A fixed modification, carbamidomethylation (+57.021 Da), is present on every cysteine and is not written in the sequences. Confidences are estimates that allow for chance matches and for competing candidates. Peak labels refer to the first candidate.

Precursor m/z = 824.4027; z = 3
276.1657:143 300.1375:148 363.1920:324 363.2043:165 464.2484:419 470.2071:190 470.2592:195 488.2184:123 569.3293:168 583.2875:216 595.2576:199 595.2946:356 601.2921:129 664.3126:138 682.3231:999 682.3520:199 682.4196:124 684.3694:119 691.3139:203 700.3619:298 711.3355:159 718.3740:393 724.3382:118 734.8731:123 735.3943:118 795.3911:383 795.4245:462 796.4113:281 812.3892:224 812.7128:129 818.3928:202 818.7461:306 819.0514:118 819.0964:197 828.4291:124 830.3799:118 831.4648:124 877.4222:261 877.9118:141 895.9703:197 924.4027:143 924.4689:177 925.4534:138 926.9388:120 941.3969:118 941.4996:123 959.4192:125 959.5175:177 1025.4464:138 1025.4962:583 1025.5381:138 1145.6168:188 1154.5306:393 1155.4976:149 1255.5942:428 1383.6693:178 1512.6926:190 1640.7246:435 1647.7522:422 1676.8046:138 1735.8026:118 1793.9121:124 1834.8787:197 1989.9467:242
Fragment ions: 276.1657 = y2, 363.2043 = y3, 464.2484 = y4, 595.2946 = y5, 682.3231 = y6, 795.3911 = y7, 1025.4962 = y9, 1154.5306 = y10, 1255.5942 = y11, 1383.6693 = y13, 1512.6926 = y14, 1640.7246 = y15, 877.4222 = y16^2, 926.9388 = y17^2, 718.3740 = b7, 831.4648 = b8, 959.5175 = b9, 1676.8046 = b16, 664.3126 = y6-H2O, 1735.8026 = y16-H2O, 1834.8787 = y17-H2O, 300.1375 = b3-H2O, 488.2184 = b5-H2O, 601.2921 = b6-H2O, 700.3619 = b7-H2O, 941.4996 = b9-H2O, 1989.9467 = b19-H2O, 818.3928 = p-H2O^3, 470.2592 = VLQE internal
Possible identities:
- MSVSTLVLQEGATETEISMTSTR: 99%
Formula: C101H175N27O40S2
Backbone bonds with an ion: 14 of 22
Taxon: Mus musculus

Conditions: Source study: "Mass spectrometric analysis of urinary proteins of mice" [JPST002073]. The sample was prepared from Mus musculus. Experimental condition: material: urine. Protein cleavage by trypsin. Instrument for these spectra: TripleTOF 5600.